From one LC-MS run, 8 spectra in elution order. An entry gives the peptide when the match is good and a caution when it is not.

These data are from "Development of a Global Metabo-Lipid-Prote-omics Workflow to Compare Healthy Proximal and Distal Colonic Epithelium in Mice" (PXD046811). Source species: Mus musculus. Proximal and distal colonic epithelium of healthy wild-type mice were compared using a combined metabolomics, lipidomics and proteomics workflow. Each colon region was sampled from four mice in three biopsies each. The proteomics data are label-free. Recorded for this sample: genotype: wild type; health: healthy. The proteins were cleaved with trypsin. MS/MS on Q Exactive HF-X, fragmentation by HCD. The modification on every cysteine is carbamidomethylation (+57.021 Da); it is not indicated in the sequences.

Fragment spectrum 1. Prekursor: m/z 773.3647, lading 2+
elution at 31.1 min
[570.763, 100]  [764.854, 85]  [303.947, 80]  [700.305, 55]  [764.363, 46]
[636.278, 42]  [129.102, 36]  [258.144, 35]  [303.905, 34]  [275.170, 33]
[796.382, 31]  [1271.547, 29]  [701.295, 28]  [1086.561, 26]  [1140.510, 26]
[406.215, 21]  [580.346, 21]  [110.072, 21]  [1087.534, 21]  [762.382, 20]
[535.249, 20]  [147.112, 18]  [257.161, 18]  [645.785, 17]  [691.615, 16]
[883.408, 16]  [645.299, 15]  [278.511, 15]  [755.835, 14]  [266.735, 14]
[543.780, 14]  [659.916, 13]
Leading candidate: RMEELHSQEMQK (confidence 99%)
Backbone bonds with an ion: 6 of 11; Residues whose order the peaks leave open: R1-H6
Interpreted peaks:
[570.763, 100](b(9)²⁺)  [764.854, 85](p-NH3²⁺)  [303.947, 80](n/a)  [700.305, 55](b(11)²⁺)  [764.363, 46](p-H2O²⁺)
[636.278, 42](b(10)²⁺)  [129.102, 36](y(1)-H2O)  [258.144, 35](y(2)-NH3)  [303.905, 34](n/a)  [275.170, 33](y(2))
[796.382, 31](b(6))  [1271.547, 29](b(10))  [701.295, 28](n/a)  [1086.561, 26](n/a)  [1140.510, 26](b(9))
[406.215, 21](y(3))  [580.346, 21](n/a)  [110.072, 21](Imm-H)  [1087.534, 21](n/a)  [762.382, 20](n/a)
[535.249, 20](y(4))  [147.112, 18](y(1))  [257.161, 18](y(2)-H2O)  [645.785, 17](n/a)  [691.615, 16](n/a)
[883.408, 16](b(7))  [645.299, 15](y(5)-H2O)  [278.511, 15](n/a)  [755.835, 14](n/a)  [266.735, 14](n/a)
[543.780, 14](n/a)  [659.916, 13](n/a)

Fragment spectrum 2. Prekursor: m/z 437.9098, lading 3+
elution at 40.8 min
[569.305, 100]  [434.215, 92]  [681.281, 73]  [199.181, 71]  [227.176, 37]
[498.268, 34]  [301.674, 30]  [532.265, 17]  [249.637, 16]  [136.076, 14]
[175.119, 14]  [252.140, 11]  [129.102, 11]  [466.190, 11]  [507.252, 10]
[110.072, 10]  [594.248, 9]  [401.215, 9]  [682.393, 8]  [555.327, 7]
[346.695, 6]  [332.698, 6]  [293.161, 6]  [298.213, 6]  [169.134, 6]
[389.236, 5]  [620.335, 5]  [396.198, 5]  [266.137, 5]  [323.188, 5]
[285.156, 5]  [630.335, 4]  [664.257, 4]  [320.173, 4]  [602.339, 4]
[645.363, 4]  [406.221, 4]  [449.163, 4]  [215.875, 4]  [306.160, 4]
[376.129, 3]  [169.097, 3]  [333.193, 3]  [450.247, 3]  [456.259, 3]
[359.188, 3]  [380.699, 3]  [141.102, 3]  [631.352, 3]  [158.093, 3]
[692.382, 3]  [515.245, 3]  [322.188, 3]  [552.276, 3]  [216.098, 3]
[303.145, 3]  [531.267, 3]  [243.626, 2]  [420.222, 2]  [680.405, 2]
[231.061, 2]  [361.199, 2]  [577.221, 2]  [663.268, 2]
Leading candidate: GRLEVHLSSGTR (confidence 99%)
Backbone bonds with an ion: 7 of 11; Residues whose order the peaks leave open: G1-E4, G10-T11
Interpreted peaks:
[569.305, 100](b(11)²⁺)  [434.215, 92](n/a)  [681.281, 73](n/a)  [199.181, 71](n/a)  [227.176, 37](n/a)
[498.268, 34](n/a)  [301.674, 30](n/a)  [532.265, 17](n/a)  [249.637, 16](n/a)  [136.076, 14](n/a)
[175.119, 14](y(1))  [252.140, 11](n/a)  [129.102, 11](n/a)  [466.190, 11](n/a)  [507.252, 10](y(5))
[110.072, 10](Imm-H)  [594.248, 9](n/a)  [401.215, 9](n/a)  [682.393, 8](n/a)  [555.327, 7](b(5))
[346.695, 6](b(6)²⁺)  [332.698, 6](n/a)  [293.161, 6](n/a)  [298.213, 6](n/a)  [169.134, 6](n/a)
[389.236, 5](n/a)  [620.335, 5](y(6))  [396.198, 5](n/a)  [266.137, 5](n/a)  [323.188, 5](n/a)
[285.156, 5](n/a)  [630.335, 4](n/a)  [664.257, 4](n/a)  [320.173, 4](n/a)  [602.339, 4](n/a)
[645.363, 4](n/a)  [406.221, 4](n/a)  [449.163, 4](n/a)  [215.875, 4](n/a)  [306.160, 4](n/a)
[376.129, 3](n/a)  [169.097, 3](n/a)  [333.193, 3](y(3))  [450.247, 3](n/a)  [456.259, 3](b(4))
[359.188, 3](n/a)  [380.699, 3](n/a)  [141.102, 3](n/a)  [631.352, 3](n/a)  [158.093, 3](y(1)-NH3)
[692.382, 3](b(6))  [515.245, 3](n/a)  [322.188, 3](n/a)  [552.276, 3](n/a)  [216.098, 3](n/a)
[303.145, 3](n/a)  [531.267, 3](n/a)  [243.626, 2](n/a)  [420.222, 2](y(4))  [680.405, 2](n/a)
[231.061, 2](n/a)  [361.199, 2](n/a)  [577.221, 2](n/a)  [663.268, 2](n/a)
Probable second peptide in the scan: YRNPVSQCMR (3+, m/z 437.54): y(2) 306.16, b(2) 320.17, b(3) 434.22, y(3) 466.19, b(4) 531.27, y(4) 594.25, b(5) 630.34, y(5) 681.28

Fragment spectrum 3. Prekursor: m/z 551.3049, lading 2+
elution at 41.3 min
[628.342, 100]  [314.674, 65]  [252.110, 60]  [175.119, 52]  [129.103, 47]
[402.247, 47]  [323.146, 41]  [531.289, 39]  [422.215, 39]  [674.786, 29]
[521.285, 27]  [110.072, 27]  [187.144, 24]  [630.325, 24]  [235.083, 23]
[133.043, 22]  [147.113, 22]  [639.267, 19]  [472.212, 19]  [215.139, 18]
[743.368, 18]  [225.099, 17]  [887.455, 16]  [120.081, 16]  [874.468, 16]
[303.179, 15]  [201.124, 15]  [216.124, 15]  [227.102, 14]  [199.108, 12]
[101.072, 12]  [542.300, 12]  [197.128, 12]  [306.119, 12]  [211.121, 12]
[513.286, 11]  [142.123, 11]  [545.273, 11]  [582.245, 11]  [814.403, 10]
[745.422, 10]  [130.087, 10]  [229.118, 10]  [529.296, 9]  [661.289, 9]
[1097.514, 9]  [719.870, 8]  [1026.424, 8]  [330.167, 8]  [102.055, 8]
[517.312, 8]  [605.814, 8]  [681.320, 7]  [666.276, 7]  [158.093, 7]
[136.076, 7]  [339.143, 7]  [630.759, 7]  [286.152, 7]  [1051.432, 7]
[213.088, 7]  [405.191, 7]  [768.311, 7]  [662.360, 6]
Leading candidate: AREDITQLR (confidence 90%)
Backbone bonds with an ion: 6 of 8; Residues whose order the peaks leave open: A1-R2, T6-Q7
Interpreted peaks:
[628.342, 100](n/a)  [314.674, 65](n/a)  [252.110, 60](n/a)  [175.119, 52](y(1))  [129.103, 47](n/a)
[402.247, 47](n/a)  [323.146, 41](n/a)  [531.289, 39](n/a)  [422.215, 39](n/a)  [674.786, 29](n/a)
[521.285, 27](n/a)  [110.072, 27](n/a)  [187.144, 24](n/a)  [630.325, 24](n/a)  [235.083, 23](n/a)
[133.043, 22](n/a)  [147.113, 22](n/a)  [639.267, 19](n/a)  [472.212, 19](b(4))  [215.139, 18](n/a)
[743.368, 18](n/a)  [225.099, 17](n/a)  [887.455, 16](n/a)  [120.081, 16](n/a)  [874.468, 16](y(7))
[303.179, 15](n/a)  [201.124, 15](n/a)  [216.124, 15](n/a)  [227.102, 14](n/a)  [199.108, 12](n/a)
[101.072, 12](Imm-Q)  [542.300, 12](p-H2O²⁺)  [197.128, 12](n/a)  [306.119, 12](n/a)  [211.121, 12](b(2)-NH3)
[513.286, 11](n/a)  [142.123, 11](n/a)  [545.273, 11](n/a)  [582.245, 11](n/a)  [814.403, 10](b(7))
[745.422, 10](y(6))  [130.087, 10](n/a)  [229.118, 10](n/a)  [529.296, 9](n/a)  [661.289, 9](n/a)
[1097.514, 9](n/a)  [719.870, 8](n/a)  [1026.424, 8](n/a)  [330.167, 8](n/a)  [102.055, 8](Imm-E)
[517.312, 8](y(4))  [605.814, 8](n/a)  [681.320, 7](n/a)  [666.276, 7](n/a)  [158.093, 7](y(1)-NH3)
[136.076, 7](n/a)  [339.143, 7](n/a)  [630.759, 7](n/a)  [286.152, 7](n/a)  [1051.432, 7](n/a)
[213.088, 7](n/a)  [405.191, 7](n/a)  [768.311, 7](n/a)  [662.360, 6](n/a)
Probable second peptide in the scan: NHAVVCQGCHNAIDPEVQR (4+, m/z 551.76): b(2) 252.11, y(2) 303.18, b(3) 323.15, y(3) 402.25, b(4) 422.22, b(5) 521.29, y(4) 531.29, y(5) 628.34, b(6) 681.32, y(6) 743.37, b(9) 1026.42

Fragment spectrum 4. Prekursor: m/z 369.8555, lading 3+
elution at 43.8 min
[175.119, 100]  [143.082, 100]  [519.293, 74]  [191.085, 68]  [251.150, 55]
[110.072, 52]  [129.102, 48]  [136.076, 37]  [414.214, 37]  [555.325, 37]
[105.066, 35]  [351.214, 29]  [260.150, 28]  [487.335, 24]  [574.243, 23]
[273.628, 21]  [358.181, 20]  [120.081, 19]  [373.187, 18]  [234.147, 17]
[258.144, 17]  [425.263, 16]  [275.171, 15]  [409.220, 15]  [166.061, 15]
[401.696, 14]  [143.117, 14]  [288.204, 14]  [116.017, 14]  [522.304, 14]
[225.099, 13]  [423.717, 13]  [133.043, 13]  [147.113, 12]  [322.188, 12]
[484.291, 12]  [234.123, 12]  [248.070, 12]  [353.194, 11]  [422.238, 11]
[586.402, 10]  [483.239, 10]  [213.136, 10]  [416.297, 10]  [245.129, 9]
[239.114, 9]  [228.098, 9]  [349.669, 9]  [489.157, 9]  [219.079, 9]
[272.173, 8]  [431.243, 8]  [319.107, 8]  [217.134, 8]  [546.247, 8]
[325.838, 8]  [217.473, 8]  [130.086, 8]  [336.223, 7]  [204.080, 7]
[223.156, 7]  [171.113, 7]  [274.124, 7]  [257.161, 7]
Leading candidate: unknown
Some peaks fit a peptide that may have been co-isolated: THAVLVALKR (3+, m/z 369.91): y(1) 175.12, b(2) 239.11, b(4) 409.22, y(3) 416.30, y(4) 487.34, b(5) 522.30, y(5) 586.40

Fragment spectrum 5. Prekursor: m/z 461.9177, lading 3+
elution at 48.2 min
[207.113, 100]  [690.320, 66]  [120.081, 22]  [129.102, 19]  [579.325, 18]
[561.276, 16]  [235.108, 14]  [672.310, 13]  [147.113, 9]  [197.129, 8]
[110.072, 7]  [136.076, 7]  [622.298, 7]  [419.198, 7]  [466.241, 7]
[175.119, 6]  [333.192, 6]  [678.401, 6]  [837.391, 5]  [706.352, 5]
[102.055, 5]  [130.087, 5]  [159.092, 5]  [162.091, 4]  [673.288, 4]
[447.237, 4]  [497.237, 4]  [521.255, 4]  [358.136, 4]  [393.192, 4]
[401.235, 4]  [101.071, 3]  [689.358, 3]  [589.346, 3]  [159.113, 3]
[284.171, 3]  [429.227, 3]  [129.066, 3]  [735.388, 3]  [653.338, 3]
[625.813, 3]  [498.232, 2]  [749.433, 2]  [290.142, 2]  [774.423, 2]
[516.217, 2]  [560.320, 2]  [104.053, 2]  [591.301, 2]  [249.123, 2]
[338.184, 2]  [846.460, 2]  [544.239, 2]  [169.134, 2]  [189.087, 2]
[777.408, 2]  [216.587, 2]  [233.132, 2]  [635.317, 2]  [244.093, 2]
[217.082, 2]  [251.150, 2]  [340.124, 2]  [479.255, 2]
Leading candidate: GGKYTQAVIQYR (confidence 90%)
Backbone bonds with an ion: 6 of 11; Residues whose order the peaks leave open: G1-Q6
Interpreted peaks:
[207.113, 100](n/a)  [690.320, 66](n/a)  [120.081, 22](n/a)  [129.102, 19](n/a)  [579.325, 18](y(4))
[561.276, 16](n/a)  [235.108, 14](n/a)  [672.310, 13](n/a)  [147.113, 9](n/a)  [197.129, 8](n/a)
[110.072, 7](n/a)  [136.076, 7](Imm-Y)  [622.298, 7](n/a)  [419.198, 7](n/a)  [466.241, 7](y(3))
[175.119, 6](y(1))  [333.192, 6](n/a)  [678.401, 6](y(5))  [837.391, 5](n/a)  [706.352, 5](b(7))
[102.055, 5](n/a)  [130.087, 5](n/a)  [159.092, 5](n/a)  [162.091, 4](n/a)  [673.288, 4](n/a)
[447.237, 4](n/a)  [497.237, 4](n/a)  [521.255, 4](n/a)  [358.136, 4](n/a)  [393.192, 4](n/a)
[401.235, 4](n/a)  [101.071, 3](Imm-Q)  [689.358, 3](n/a)  [589.346, 3](n/a)  [159.113, 3](n/a)
[284.171, 3](n/a)  [429.227, 3](n/a)  [129.066, 3](n/a)  [735.388, 3](n/a)  [653.338, 3](n/a)
[625.813, 3](n/a)  [498.232, 2](n/a)  [749.433, 2](y(6))  [290.142, 2](n/a)  [774.423, 2](n/a)
[516.217, 2](n/a)  [560.320, 2](n/a)  [104.053, 2](n/a)  [591.301, 2](n/a)  [249.123, 2](n/a)
[338.184, 2](y(2))  [846.460, 2](n/a)  [544.239, 2](n/a)  [169.134, 2](n/a)  [189.087, 2](n/a)
[777.408, 2](n/a)  [216.587, 2](n/a)  [233.132, 2](n/a)  [635.317, 2](b(6))  [244.093, 2](n/a)
[217.082, 2](n/a)  [251.150, 2](n/a)  [340.124, 2](n/a)  [479.255, 2](n/a)
Probable second peptide in the scan: SFENNWK (2+, m/z 462.71): y(1) 147.11, b(2) 235.11, y(2) 333.19, y(3) 447.24, y(4) 561.28, y(5) 690.32, y(6) 837.39

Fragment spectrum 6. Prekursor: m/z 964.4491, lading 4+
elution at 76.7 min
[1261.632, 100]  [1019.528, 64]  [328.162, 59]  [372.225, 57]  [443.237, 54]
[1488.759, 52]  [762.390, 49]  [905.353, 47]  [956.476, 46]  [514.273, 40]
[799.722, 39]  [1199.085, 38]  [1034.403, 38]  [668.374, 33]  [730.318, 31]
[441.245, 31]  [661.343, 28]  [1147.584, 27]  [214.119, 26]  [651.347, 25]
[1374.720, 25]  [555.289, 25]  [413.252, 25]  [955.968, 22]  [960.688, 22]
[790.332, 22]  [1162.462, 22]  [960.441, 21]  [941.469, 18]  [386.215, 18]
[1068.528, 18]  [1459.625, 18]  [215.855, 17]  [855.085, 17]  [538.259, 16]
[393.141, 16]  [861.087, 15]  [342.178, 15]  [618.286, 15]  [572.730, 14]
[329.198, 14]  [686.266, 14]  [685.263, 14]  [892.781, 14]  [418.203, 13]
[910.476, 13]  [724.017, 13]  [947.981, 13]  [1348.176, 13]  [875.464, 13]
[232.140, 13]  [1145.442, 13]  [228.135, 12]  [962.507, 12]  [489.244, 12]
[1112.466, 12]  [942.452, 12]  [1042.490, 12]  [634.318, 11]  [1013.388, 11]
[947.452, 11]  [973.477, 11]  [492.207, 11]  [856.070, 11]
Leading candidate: DYNVQIKFPDREENPVHSVEPSIQENGDEAGEGR (confidence 90%)
Backbone bonds with an ion: 10 of 33; Residues whose order the peaks leave open: D1-N3, Q5-E20, P21-S22, I23-Q24, E25-N26, G27-D28, G31-E32, G33-R34
Interpreted peaks:
[1261.632, 100](n/a)  [1019.528, 64](n/a)  [328.162, 59](n/a)  [372.225, 57](n/a)  [443.237, 54](n/a)
[1488.759, 52](n/a)  [762.390, 49](n/a)  [905.353, 47](n/a)  [956.476, 46](n/a)  [514.273, 40](n/a)
[799.722, 39](b(20)³⁺)  [1199.085, 38](b(20)²⁺)  [1034.403, 38](n/a)  [668.374, 33](n/a)  [730.318, 31](n/a)
[441.245, 31](n/a)  [661.343, 28](n/a)  [1147.584, 27](n/a)  [214.119, 26](n/a)  [651.347, 25](n/a)
[1374.720, 25](n/a)  [555.289, 25](n/a)  [413.252, 25](n/a)  [955.968, 22](n/a)  [960.688, 22](n/a)
[790.332, 22](y(8))  [1162.462, 22](n/a)  [960.441, 21](n/a)  [941.469, 18](b(24)³⁺)  [386.215, 18](n/a)
[1068.528, 18](n/a)  [1459.625, 18](n/a)  [215.855, 17](n/a)  [855.085, 17](n/a)  [538.259, 16](n/a)
[393.141, 16](b(3))  [861.087, 15](b(22)³⁺)  [342.178, 15](n/a)  [618.286, 15](y(6))  [572.730, 14](y(11)-NH3²⁺)
[329.198, 14](n/a)  [686.266, 14](n/a)  [685.263, 14](n/a)  [892.781, 14](n/a)  [418.203, 13](y(4))
[910.476, 13](n/a)  [724.017, 13](n/a)  [947.981, 13](n/a)  [1348.176, 13](n/a)  [875.464, 13](n/a)
[232.140, 13](y(2))  [1145.442, 13](n/a)  [228.135, 12](n/a)  [962.507, 12](n/a)  [489.244, 12](y(5))
[1112.466, 12](n/a)  [942.452, 12](n/a)  [1042.490, 12](n/a)  [634.318, 11](n/a)  [1013.388, 11](n/a)
[947.452, 11](n/a)  [973.477, 11](n/a)  [492.207, 11](b(4))  [856.070, 11](n/a)

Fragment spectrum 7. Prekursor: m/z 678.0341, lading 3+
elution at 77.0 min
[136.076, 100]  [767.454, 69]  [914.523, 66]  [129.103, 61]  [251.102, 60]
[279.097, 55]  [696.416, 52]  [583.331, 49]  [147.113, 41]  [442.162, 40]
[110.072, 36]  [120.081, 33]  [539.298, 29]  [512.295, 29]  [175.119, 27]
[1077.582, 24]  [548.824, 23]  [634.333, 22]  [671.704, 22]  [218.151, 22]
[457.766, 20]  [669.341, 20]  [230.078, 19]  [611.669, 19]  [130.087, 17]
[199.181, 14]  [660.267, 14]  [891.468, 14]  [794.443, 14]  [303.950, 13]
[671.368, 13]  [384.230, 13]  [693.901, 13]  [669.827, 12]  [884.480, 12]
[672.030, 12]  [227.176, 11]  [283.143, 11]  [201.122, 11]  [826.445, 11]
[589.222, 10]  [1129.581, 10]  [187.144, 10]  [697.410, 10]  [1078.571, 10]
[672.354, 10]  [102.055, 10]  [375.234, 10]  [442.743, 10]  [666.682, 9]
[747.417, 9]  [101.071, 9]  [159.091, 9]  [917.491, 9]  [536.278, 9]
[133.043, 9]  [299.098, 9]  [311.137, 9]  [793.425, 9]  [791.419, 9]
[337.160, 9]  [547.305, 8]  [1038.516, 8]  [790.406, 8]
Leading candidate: AQHNLLTEQIHSLSIEAK (confidence 90%)
Backbone bonds with an ion: 6 of 17; Residues whose order the peaks leave open: A1-H3, N4-I10, S12-L13, S14-E16
Interpreted peaks:
[136.076, 100](n/a)  [767.454, 69](n/a)  [914.523, 66](n/a)  [129.103, 61](y(1)-H2O)  [251.102, 60](n/a)
[279.097, 55](n/a)  [696.416, 52](n/a)  [583.331, 49](n/a)  [147.113, 41](y(1))  [442.162, 40](n/a)
[110.072, 36](Imm-H)  [120.081, 33](n/a)  [539.298, 29](n/a)  [512.295, 29](n/a)  [175.119, 27](n/a)
[1077.582, 24](n/a)  [548.824, 23](n/a)  [634.333, 22](b(11)-H2O²⁺)  [671.704, 22](n/a)  [218.151, 22](y(2))
[457.766, 20](n/a)  [669.341, 20](n/a)  [230.078, 19](n/a)  [611.669, 19](n/a)  [130.087, 17](y(1)-NH3)
[199.181, 14](n/a)  [660.267, 14](n/a)  [891.468, 14](n/a)  [794.443, 14](n/a)  [303.950, 13](n/a)
[671.368, 13](n/a)  [384.230, 13](n/a)  [693.901, 13](n/a)  [669.827, 12](n/a)  [884.480, 12](y(8))
[672.030, 12](p-H2O³⁺)  [227.176, 11](n/a)  [283.143, 11](n/a)  [201.122, 11](y(2)-NH3)  [826.445, 11](n/a)
[589.222, 10](n/a)  [1129.581, 10](n/a)  [187.144, 10](n/a)  [697.410, 10](n/a)  [1078.571, 10](n/a)
[672.354, 10](p-NH3³⁺)  [102.055, 10](Imm-E)  [375.234, 10](n/a)  [442.743, 10](y(8)²⁺)  [666.682, 9](n/a)
[747.417, 9](y(7))  [101.071, 9](Imm-Q)  [159.091, 9](n/a)  [917.491, 9](n/a)  [536.278, 9](n/a)
[133.043, 9](n/a)  [299.098, 9](n/a)  [311.137, 9](n/a)  [793.425, 9](n/a)  [791.419, 9](n/a)
[337.160, 9](b(3))  [547.305, 8](y(5))  [1038.516, 8](n/a)  [790.406, 8](n/a)

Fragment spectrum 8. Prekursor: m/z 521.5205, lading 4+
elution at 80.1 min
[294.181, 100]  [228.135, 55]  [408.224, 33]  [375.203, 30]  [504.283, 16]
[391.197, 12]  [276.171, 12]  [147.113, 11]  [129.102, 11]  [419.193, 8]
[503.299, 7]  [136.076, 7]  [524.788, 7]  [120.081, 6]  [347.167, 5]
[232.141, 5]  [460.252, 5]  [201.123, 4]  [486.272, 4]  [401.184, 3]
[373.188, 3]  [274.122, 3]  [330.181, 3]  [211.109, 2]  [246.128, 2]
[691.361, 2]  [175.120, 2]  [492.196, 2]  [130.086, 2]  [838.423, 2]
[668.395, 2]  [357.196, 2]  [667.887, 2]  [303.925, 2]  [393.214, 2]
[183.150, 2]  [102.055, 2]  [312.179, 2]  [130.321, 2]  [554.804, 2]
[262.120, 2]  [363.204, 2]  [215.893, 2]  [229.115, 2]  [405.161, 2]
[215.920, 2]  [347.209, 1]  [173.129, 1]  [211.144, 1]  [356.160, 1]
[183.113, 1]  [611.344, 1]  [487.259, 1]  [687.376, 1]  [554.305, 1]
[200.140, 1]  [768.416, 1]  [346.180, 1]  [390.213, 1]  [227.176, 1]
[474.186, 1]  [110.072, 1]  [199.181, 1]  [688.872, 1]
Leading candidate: SLKDTTEKELLDSYIDGR (confidence 90%)
Backbone bonds with an ion: 5 of 17; Residues whose order the peaks leave open: S1-L2, K3-Y14
Interpreted peaks:
[294.181, 100](n/a)  [228.135, 55](n/a)  [408.224, 33](n/a)  [375.203, 30](n/a)  [504.283, 16](n/a)
[391.197, 12](n/a)  [276.171, 12](n/a)  [147.113, 11](n/a)  [129.102, 11](n/a)  [419.193, 8](n/a)
[503.299, 7](n/a)  [136.076, 7](Imm-Y)  [524.788, 7](n/a)  [120.081, 6](n/a)  [347.167, 5](y(3))
[232.141, 5](y(2))  [460.252, 5](y(4))  [201.123, 4](b(2))  [486.272, 4](n/a)  [401.184, 3](n/a)
[373.188, 3](n/a)  [274.122, 3](n/a)  [330.181, 3](n/a)  [211.109, 2](n/a)  [246.128, 2](n/a)
[691.361, 2](n/a)  [175.120, 2](y(1))  [492.196, 2](n/a)  [130.086, 2](n/a)  [838.423, 2](n/a)
[668.395, 2](n/a)  [357.196, 2](n/a)  [667.887, 2](n/a)  [303.925, 2](n/a)  [393.214, 2](n/a)
[183.150, 2](n/a)  [102.055, 2](Imm-E)  [312.179, 2](n/a)  [130.321, 2](n/a)  [554.804, 2](n/a)
[262.120, 2](n/a)  [363.204, 2](n/a)  [215.893, 2](n/a)  [229.115, 2](n/a)  [405.161, 2](n/a)
[215.920, 2](n/a)  [347.209, 1](n/a)  [173.129, 1](a(2))  [211.144, 1](n/a)  [356.160, 1](n/a)
[183.113, 1](b(2)-H2O)  [611.344, 1](n/a)  [487.259, 1](n/a)  [687.376, 1](n/a)  [554.305, 1](n/a)
[200.140, 1](n/a)  [768.416, 1](n/a)  [346.180, 1](n/a)  [390.213, 1](n/a)  [227.176, 1](n/a)
[474.186, 1](n/a)  [110.072, 1](n/a)  [199.181, 1](n/a)  [688.872, 1](n/a)